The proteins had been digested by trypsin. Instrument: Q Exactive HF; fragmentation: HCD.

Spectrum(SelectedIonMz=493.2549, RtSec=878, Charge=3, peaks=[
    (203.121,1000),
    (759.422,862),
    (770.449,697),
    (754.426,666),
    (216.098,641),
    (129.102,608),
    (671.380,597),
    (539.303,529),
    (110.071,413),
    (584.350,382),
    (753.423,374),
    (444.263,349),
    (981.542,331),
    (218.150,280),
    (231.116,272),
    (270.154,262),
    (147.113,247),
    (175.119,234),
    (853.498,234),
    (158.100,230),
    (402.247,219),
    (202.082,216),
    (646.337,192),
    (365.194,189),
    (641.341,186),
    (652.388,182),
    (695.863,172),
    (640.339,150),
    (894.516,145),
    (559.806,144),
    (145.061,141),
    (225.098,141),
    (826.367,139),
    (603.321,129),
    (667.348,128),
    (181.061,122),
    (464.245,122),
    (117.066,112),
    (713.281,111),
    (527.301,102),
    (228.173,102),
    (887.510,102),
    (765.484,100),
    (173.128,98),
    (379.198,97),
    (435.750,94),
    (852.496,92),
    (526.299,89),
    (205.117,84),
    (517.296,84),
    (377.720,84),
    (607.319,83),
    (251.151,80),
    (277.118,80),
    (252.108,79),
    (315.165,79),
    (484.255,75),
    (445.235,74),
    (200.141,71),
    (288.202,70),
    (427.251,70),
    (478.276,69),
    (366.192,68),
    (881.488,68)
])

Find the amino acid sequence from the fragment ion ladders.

Precursor: m/z 493.2549; charge: 3+; neutral mass: 1476.743 Da.

Here is the y series, read from the C-terminus and starting from water plus a proton (19.018):
y1 175.119: +156.101 = R
y2 288.202: +113.083 = L/I
y3 402.247: +114.045 = N
y4 539.303: +137.056 = H
y5 652.388: +113.085 = L/I
y7 894.516: +242.128 = a gap that may be E + L/I, or K + N (this step gives no order)
y8 981.542: +87.026 = S
MH+ exceeds the last y ion by 496.21, corresponding to residues left unassigned

From a start of one proton (1.007), the b ions read from the N-terminal end:
b2 145.061: +144.054 = a gap that may be G + S (this step gives no order)
b3 202.082: +57.021 = G
b ion 713.281: +511.199 = residues left unassigned
b ion 826.367: +113.086 = L/I

Joining the ladders at b 202.082 and y 981.542: 295.13 = residues left unassigned
Joining the ladders at b 713.281 and y 894.516: 129.04 = E

From these steps alone: {144.054}G{295.13}SELLHNLR. I and L are not distinguished.

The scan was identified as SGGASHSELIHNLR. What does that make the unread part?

Gap 144.054 -> SG (144.053)
Gap 295.13 -> ASH (295.128)
Calculated mass 1476.743 Da; observed 1476.743 Da.

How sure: confident
Peak assignments:
  175.119 y1+
  288.202 y2+
  402.247 y3+
  539.303 y4+
  270.154 y4++
  652.388 y5+
  894.516 y7+
  981.542 y8+
  559.806 y9++
  603.321 y10++
  667.348 y12++
  445.235 y12+++
  695.863 y13++
  464.245 y13+++
  145.061 b2+
  202.082 b3+
  713.281 b8+
  826.367 b9+
  117.066 a2+
  216.098 internal GAS
  365.194 internal IHN
  478.276 internal LIHN
  110.071 immonium H